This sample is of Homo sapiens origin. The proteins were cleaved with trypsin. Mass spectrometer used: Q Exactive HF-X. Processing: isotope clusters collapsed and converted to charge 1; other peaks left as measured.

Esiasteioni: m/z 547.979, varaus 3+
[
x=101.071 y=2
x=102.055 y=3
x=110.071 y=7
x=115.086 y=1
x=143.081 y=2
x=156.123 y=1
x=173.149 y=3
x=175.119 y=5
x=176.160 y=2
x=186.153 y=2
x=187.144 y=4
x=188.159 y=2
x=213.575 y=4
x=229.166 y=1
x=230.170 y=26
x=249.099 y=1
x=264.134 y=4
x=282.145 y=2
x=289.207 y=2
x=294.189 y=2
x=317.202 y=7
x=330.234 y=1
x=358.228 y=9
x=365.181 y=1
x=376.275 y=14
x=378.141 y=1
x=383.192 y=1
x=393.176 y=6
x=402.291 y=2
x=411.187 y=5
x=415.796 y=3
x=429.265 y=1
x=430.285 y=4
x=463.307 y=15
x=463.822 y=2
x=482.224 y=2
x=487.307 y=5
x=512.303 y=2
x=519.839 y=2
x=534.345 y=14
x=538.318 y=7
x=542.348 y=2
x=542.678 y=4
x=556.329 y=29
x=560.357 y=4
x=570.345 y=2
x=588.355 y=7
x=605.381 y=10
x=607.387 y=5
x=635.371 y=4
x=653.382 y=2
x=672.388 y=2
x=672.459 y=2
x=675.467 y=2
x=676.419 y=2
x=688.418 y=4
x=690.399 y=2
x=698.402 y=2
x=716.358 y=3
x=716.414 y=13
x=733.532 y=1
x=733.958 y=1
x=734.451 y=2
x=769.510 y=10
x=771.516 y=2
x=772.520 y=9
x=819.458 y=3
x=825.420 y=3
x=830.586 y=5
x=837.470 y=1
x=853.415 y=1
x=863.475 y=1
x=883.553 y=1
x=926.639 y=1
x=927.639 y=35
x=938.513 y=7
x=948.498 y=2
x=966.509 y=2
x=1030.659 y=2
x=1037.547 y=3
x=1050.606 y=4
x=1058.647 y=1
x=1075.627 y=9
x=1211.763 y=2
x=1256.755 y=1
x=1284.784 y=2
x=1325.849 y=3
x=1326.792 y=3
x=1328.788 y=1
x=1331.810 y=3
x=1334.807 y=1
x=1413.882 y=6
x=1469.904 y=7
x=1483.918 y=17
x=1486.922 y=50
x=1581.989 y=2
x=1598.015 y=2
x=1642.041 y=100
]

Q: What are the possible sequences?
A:
1) (tmt)-QPTPPSEAAASK(tmt) (99%)

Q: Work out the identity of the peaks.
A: b3+ 556.329; whole tag 230.170; y2+ 463.307; y1+ 376.275; y3+ 534.345; y4+ 605.381; b1+ 358.228; y4-NH3+ 588.355; a7+ 938.513; b3-H2O+ 538.318; PPSE internal 411.187; b4-H2O+ 635.371; PPS-H2O internal 264.134; b6-H2O+ 819.458; immonium E 102.055; b8+ 1037.547; b7-H2O+ 948.498; immonium Q 101.071; b7+ 966.509; y5+ 676.419; PPSEA internal 482.224; PPS internal 282.145; b4+ 653.382; y4-H2O++ 294.189; a1+ 330.234; TPPS internal 383.192; b6+ 837.470

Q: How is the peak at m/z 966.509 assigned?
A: That's b7+ at m/z 966.509, in other words the first 7 residues (QPTPPSE), charge 1+.

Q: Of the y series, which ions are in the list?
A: y1, y2, y3, y4 and y5.